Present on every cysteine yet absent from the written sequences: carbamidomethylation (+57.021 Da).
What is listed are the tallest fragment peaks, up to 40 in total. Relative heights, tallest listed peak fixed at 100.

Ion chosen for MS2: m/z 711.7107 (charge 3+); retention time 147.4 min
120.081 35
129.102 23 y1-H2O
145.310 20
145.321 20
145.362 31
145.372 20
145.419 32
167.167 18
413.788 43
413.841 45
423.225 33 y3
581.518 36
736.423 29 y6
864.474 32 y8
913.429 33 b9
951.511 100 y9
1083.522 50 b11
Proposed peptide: KGEPVSAEDLGVSGALTVLM(+31.99)K [low]

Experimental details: The sample comes from Homo sapiens. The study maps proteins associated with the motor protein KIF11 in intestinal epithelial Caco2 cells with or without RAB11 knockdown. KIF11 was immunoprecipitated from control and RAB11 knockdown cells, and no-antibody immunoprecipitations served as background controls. Experimental condition: strain: Caco2; material: cell lysate immunoprecipitate; genotype: control; treatment: anti-KIF11 immunoprecipitation. Digestion of the proteins employed trypsin. Spectra were recorded on Q Exactive HF using HCD fragmentation.